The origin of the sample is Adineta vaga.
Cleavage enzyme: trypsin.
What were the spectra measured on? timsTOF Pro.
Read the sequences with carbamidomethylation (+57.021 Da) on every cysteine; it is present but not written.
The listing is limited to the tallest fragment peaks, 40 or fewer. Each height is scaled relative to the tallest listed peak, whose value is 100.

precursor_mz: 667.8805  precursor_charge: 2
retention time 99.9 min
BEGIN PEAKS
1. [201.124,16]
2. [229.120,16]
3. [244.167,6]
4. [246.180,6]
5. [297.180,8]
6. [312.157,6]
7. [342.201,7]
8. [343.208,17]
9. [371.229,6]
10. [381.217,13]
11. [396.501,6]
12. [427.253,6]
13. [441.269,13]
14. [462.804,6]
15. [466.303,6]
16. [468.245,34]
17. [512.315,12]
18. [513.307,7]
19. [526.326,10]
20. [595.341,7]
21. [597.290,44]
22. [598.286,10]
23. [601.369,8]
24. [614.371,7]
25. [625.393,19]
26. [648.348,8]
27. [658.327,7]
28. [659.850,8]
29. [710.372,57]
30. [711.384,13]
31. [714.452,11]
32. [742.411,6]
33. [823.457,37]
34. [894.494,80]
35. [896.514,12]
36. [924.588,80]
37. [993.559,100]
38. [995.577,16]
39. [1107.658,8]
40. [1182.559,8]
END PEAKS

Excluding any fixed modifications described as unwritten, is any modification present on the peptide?
No, there is none to report.

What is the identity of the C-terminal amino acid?
K = lysine.

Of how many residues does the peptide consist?
Number of residues: 12.

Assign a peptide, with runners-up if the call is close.
DLIVALLESFSK
Certainty: 0.99

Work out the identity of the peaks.
201.124: a2
229.120: b2
342.201: b3
381.217: y3
427.253: internal-ALLE
441.269: b4
468.245: y4
512.315: b5
597.290: y5
601.369: y11-18^2
625.393: b6
710.372: y6
823.457: y7
894.494: y8
993.559: y9

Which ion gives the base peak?
The ion y9 gives the peak at m/z 993.559; it corresponds to the last 9 residues (VALLESFSK), charge 1+.